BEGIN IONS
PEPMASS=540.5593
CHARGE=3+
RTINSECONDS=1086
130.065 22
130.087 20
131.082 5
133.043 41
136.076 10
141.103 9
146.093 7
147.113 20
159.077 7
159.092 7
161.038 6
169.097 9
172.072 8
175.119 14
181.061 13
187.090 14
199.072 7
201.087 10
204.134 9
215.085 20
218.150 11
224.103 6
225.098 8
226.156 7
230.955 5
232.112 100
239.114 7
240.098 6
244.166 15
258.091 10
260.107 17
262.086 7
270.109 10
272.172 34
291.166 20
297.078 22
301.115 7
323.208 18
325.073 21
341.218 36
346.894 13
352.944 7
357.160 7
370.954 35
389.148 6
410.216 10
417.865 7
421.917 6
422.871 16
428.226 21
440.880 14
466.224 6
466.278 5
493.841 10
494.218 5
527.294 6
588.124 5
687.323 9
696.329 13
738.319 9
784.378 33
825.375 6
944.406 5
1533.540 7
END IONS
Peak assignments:
147.113 → y1+
204.134 → y2+
291.166 → y3+
428.226 → y4+
527.294 → y5+
687.323 → y6+
784.378 → y7+
944.406 → y8+
260.107 → b2+
389.148 → b3+
130.087 → y1-NH3+
410.216 → y4-H2O+
133.043 → a1+
232.112 → a2+
357.160 → int. PC(cam)V
494.218 → int. PC(cam)VH
Best match: C(cam)VESAEC(cam)PC(cam)VHSGK
Match probability: 99%
Molecular formula: C63H102N20O24S3; Precursor error: +1.4 ppm; Explained intensity: 37%; Protein: von Willebrand factor (VWF, A0A9L0R734); Position in protein: 457-470; Species: Equus caballus; Measured neutral mass: 1618.656 Da

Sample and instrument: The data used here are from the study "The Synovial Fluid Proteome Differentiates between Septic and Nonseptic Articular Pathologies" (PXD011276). The biological source of the sample is Equus caballus. Conditions of this sample: material: synovial fluid; health: osteoarthritis; extract: ProteoMiner low-abundance protein enrichment, on-bead tryptic digest. Digested with trypsin. The mass spectrometer was Q Exactive.